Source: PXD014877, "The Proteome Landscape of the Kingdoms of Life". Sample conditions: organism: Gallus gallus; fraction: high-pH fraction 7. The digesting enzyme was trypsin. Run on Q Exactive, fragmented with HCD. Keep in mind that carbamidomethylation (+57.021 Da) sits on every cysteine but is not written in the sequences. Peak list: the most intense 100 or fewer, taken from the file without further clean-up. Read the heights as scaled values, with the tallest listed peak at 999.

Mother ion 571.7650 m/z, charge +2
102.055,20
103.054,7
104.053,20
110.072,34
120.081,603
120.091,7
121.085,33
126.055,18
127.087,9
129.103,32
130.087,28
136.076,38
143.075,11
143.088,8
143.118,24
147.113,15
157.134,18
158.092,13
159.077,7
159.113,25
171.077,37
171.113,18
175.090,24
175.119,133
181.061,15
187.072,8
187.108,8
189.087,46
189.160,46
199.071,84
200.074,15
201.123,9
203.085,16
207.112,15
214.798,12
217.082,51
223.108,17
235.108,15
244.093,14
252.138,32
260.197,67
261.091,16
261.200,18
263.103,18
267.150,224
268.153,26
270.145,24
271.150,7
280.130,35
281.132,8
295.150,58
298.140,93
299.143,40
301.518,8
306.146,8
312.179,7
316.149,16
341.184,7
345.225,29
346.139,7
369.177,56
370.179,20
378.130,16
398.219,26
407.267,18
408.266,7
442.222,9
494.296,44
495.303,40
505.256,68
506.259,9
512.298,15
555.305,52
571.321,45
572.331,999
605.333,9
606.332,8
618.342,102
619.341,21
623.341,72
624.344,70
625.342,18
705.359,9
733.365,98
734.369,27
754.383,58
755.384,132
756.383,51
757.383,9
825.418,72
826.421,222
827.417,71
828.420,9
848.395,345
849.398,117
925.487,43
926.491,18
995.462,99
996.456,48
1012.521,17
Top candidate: FFDDLCAVR (90%)
Molecular formula: C51H75N13O15S; Calculated mass: 1141.5226 Da; Share of listed intensity explained: 37%; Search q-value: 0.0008; Order taken from the database: A7-V8
Identified fragments: 120.08 imm. F; 121.09 imm. F M+1; 143.12 internal-AV-CO; 158.09 y1-NH3; 171.11 internal-AV; 175.12 y1; 235.11 internal-FD-CO; 263.10 internal-FD; 267.15 a2; 268.15 a2 M+1; 345.23 y3; 378.13 internal-FDD; 505.26 y4; 506.26 y4 M+1; 618.34 y5; 619.34 y5 M+1; 733.37 y6; 734.37 y6 M+1; 848.40 y7; 849.40 y7 M+1; 995.46 y8